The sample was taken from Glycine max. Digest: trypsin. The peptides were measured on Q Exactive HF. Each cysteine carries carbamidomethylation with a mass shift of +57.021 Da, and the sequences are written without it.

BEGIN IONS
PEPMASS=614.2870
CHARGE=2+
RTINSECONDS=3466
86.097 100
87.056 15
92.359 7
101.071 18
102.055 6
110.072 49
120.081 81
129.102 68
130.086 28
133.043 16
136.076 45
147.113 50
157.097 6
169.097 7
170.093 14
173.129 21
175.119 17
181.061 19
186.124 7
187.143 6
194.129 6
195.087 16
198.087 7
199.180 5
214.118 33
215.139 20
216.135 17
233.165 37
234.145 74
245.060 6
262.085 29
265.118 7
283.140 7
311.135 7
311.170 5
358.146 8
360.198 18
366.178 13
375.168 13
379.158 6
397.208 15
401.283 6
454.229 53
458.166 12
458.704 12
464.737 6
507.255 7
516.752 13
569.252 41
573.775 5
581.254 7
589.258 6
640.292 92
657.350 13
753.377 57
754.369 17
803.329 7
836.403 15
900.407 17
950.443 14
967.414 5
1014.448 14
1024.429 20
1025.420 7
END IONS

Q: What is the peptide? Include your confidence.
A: GGVNM[Oxidation]LADGYSK
Confidence: 99%

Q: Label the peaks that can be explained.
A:
  86.097 imm(L/I)
  640.292 y6
  234.145 y2
  129.102 y1-H2O
  753.377 y7
  454.229 y4
  147.113 y1
  136.076 imm(Y)
  569.252 y5
  214.118 b3
  262.085 int(NM[Oxidation])
  130.086 y1-NH3
  216.135 y2-H2O
  900.407 y8
  397.208 y3
  87.056 a2
  1014.448 y9
  375.168 int(NM[Oxidation]L)
  458.166 b5-NH3
  311.135 b4-NH3
  186.124 a3
  157.097 int(GV)

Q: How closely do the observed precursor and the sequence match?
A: Theory gives m/z 614.2873; the error is then -0.6 ppm.

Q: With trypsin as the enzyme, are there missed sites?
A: None were missed.